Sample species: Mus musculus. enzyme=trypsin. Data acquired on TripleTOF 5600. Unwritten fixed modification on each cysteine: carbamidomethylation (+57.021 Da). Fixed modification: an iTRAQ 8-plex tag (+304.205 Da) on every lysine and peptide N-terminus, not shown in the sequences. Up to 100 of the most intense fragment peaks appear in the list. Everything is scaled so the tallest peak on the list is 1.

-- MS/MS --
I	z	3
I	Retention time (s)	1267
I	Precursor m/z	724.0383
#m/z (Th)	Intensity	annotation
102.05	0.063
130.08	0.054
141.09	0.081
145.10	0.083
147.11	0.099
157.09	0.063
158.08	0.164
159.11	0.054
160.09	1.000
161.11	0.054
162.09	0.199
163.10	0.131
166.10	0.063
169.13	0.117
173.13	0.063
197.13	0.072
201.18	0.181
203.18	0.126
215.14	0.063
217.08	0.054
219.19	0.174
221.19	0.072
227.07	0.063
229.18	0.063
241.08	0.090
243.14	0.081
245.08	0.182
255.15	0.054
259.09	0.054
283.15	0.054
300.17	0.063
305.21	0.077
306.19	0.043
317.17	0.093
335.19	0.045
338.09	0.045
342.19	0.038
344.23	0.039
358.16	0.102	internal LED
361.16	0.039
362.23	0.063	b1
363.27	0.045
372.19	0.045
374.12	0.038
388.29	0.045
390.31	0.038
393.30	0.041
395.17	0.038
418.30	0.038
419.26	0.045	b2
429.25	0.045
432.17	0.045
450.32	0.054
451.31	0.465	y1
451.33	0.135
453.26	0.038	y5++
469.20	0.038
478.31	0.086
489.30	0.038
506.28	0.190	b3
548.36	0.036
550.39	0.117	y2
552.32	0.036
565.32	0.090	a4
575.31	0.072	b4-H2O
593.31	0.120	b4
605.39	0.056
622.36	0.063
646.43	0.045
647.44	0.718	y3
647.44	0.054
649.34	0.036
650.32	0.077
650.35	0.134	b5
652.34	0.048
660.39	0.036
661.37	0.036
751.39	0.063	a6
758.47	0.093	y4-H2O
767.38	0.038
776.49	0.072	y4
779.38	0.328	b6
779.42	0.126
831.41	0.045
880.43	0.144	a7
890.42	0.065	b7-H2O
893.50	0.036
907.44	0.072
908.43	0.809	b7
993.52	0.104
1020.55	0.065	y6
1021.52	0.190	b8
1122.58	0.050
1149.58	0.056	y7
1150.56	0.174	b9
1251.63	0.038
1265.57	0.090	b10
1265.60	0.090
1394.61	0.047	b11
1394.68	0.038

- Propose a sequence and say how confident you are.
  GGSSGEELEDEEPVK
Confidence: very high, 99%
Alternative assignments: n/a

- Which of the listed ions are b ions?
  b1, b2, b3, b4, b5, b6, b7, b8, b9, b10 and b11.

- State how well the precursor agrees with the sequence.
  Taking 724.0372 as the calculated m/z, the error equals +1.5 ppm.